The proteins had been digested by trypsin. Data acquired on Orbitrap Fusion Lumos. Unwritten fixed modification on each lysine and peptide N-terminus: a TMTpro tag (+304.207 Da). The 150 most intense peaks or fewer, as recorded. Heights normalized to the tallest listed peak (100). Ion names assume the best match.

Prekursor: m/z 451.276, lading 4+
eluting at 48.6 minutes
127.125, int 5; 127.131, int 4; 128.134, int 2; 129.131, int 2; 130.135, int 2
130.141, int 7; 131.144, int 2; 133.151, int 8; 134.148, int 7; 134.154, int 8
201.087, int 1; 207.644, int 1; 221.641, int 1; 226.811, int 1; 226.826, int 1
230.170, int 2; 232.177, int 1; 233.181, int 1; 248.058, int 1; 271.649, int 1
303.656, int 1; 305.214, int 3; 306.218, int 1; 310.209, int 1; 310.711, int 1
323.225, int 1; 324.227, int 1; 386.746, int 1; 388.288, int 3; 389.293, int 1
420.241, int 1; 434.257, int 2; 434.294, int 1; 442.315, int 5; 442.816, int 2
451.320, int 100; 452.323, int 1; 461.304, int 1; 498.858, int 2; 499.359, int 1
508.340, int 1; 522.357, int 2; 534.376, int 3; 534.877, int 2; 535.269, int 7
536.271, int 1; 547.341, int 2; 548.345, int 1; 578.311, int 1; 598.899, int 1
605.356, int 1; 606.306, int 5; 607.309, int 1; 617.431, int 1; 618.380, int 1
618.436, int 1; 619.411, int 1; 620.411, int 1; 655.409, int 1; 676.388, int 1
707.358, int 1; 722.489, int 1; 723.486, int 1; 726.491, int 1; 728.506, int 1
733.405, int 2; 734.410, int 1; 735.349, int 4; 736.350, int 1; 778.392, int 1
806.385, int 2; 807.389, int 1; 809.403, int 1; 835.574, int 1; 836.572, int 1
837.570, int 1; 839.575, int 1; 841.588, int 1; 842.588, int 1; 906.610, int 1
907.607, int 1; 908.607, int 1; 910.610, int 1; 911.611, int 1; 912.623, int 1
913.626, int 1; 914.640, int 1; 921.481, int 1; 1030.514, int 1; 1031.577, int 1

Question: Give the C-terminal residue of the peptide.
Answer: Lysine (K)

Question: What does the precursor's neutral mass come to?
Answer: 1801.075 Da, found by subtracting 1.00728 from the m/z and multiplying the difference by 4.

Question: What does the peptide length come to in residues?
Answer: Peptide length = 8 residues.

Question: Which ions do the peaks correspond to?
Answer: 442.315 -> y2++ +KK, 498.858 -> y3++ +L, 534.376 -> y4++ +A, 598.899 -> y5++ +E, 420.241 -> b1+ +D, 535.269 -> b2+ +D, 606.306 -> b3+ +A, 735.349 -> b4+ +E, 806.385 -> b5+ +A, 676.388 -> b7++ +LK, 434.294 -> y1-NH3+, 578.311 -> a3+, 707.358 -> a4+, 778.392 -> a5+, 201.087 -> int AE, 617.431 -> int ALK, 305.214 -> tag ion, 127.125 -> reporter, 127.131 -> reporter, 128.134 -> reporter, 129.131 -> reporter, 130.135 -> reporter, 130.141 -> reporter, 131.144 -> reporter, 133.151 -> reporter, 134.148 -> reporter, 134.154 -> reporter, 306.218 -> tag ion M+1, 442.816 -> y2++ M+1, 499.359 -> y3++ M+1, 534.877 -> y4++ M+1, 536.271 -> b2+ M+1, 607.309 -> b3+ M+1, 618.436 -> int ALK M+1, 736.350 -> b4+ M+1, 807.389 -> b5+ M+1

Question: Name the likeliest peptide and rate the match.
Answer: DDAEALKK
Confidence: 99%